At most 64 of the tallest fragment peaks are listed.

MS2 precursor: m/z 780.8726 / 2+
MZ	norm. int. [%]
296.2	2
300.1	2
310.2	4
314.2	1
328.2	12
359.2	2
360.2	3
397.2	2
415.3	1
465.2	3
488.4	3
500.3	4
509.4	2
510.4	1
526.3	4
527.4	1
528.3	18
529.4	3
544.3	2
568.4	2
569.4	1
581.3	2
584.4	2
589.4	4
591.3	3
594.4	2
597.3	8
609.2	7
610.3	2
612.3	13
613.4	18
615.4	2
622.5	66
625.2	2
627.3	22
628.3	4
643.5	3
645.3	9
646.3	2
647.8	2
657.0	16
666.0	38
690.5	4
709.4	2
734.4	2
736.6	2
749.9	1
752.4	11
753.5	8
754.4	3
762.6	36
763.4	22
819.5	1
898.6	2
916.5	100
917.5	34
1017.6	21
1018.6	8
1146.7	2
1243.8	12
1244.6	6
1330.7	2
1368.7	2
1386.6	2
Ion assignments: 488.4 is y4, 589.4 is y5, 690.5 is y6, 916.5 is y8, 1017.6 is y9, 509.4 is y9²⁺, 1243.8 is y11, 622.5 is y11²⁺, 666.0 is y12²⁺, 415.3 is b4, 544.3 is b5, 645.3 is b6, 898.6 is y8-H2O, 500.3 is y9-H2O²⁺, 613.4 is y11-H2O²⁺, 657.0 is y12-H2O²⁺, 300.1 is b3-H2O, 526.3 is b5-H2O, 627.3 is b6-H2O, 1368.7 is b13-H2O, 527.4 is b5-H2O+i, 646.3 is b6+i, 917.5 is y8+i, 1018.6 is y9+i, 1244.6 is y11+i
Sequence: ETSPETPETTEAIR
Conf.: 0.99
Alternatives: n/a
Chemical formula: C64H105N17O28
Monoisotopic mass: 1559.7315 Da
Precursor mass error: -0.5 ppm
Intensity explained: 66%
Taxon: Mycobacterium tuberculosis
Neutral mass: 1559.731 Da
Cleavage: one end was not made by the enzyme

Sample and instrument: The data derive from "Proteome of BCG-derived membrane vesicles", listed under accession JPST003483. The sample under study is from Mycobacterium tuberculosis variant bovis BCG. Conditions of this sample: strain: BCG; material: membrane vesicles; extract: SDS-PAGE in-gel tryptic digest. Cleavage enzyme: trypsin. The data come from LTQ Orbitrap Velos Pro. Fragment masses are of low resolution, good to about 0.5 m/z.